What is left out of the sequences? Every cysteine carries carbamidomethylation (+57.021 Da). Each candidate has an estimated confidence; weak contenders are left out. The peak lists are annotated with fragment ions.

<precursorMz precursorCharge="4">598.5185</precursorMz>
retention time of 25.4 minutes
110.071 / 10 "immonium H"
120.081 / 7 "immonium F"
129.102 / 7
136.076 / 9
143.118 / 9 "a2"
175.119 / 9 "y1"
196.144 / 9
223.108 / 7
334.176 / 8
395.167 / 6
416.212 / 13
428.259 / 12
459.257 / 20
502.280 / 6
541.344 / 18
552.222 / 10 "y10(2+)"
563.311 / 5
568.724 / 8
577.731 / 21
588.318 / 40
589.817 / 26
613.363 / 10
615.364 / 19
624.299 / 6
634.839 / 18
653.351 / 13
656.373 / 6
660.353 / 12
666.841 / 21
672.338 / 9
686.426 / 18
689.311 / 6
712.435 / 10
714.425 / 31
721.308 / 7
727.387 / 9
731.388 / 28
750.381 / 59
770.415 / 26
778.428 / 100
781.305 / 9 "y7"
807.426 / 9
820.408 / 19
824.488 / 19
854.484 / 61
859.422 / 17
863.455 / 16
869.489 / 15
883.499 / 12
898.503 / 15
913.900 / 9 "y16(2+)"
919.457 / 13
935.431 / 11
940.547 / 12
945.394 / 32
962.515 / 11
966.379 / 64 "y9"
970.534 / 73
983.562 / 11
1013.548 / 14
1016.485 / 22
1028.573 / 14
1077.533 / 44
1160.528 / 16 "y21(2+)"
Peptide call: AVADAHMALFFNHGQCCAAGSR
Posterior probability: 90%
Also possible: none
Elemental formula: C100H151N33O30S3
Precursor mass error: -0.7 ppm
Intensity explained: 12%
From protein: Aldehyde dehydrogenase domain-containing protein (PPAR00522_LOCUS17301, A0A7S0VE95)
Position in protein: 338-359
Precursor neutral mass: 2390.045 Da
Residues the ladder does not order: V2-H6, M7-N12, G14-Q15, C16-S21
Another precursor seems to contribute: GYLLYGAPGTGK, charge 2, m/z 598.82; its peaks: 334.176: b3, 459.257: y5, 750.381: y8, 863.455: y9

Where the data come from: This sample is of Polytomella sp. SAG 198.80 origin. Sample conditions: strain: SAG 198.80; material: cells; medium: HBP medium with butyrate (1 gC/L); time: exponential growth phase. Digest: trypsin. The data come from Q Exactive HF.